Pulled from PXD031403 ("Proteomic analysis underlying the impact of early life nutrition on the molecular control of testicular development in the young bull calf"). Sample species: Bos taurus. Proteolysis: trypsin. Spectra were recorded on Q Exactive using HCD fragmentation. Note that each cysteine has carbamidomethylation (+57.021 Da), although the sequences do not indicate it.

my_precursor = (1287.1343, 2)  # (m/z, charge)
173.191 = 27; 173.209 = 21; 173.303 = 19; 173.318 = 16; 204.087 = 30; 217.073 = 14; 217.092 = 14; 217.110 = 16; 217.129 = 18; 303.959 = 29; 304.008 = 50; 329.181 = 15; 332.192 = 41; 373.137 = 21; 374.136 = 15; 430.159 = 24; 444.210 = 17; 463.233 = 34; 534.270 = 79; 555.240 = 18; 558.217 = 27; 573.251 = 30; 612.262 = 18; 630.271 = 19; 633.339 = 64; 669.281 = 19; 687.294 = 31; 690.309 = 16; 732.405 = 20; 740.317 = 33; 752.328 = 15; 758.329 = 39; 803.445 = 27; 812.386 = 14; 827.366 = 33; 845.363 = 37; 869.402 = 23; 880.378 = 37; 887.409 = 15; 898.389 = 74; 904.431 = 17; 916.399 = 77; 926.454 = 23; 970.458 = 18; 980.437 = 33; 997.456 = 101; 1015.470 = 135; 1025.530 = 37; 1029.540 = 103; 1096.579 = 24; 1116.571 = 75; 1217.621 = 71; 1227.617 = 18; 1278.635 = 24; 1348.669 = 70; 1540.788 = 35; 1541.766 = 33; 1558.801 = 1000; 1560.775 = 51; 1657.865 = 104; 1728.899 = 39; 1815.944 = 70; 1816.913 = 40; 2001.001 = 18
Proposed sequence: SLQDEGQSAVPLMTSPEAVVAMGQK 99%
PTMs: none; Theoretical neutral mass: 2572.2513 Da; Mass error: +1.1 ppm; Cleavages seen: 18 of 24; Protein: Microtubule-associated protein 4 (MAP4, P36225); Protein positions: 558-582; Protein's organism: Bos taurus; Neutral mass: 2572.254 Da; Order not fixed by the main ion series: S1-Q3, P11-L12, P16-E17, G23-K25
Peaks accounted for:
1558.801 y_15
1015.470 b_10
1657.865 y_16
1029.540 y_10
997.456 b_10-H2O
534.270 y_5
916.399 b_9
1116.571 y_11
898.389 b_9-H2O
1217.621 y_12
1348.669 y_13
1815.944 y_18
633.339 y_6
332.192 y_3
1728.899 y_17
758.329 b_7
845.363 b_8
1540.788 y_15-H2O
463.233 y_4
1541.766 y_15-NH3
740.317 b_7-H2O
573.251 b_5
803.445 y_8
430.159 internal QDEG
373.137 internal QDE
732.405 y_7
630.271 b_6
612.262 b_6-H2O
555.240 b_5-H2O
2001.001 y_20
444.210 b_4
329.181 b_3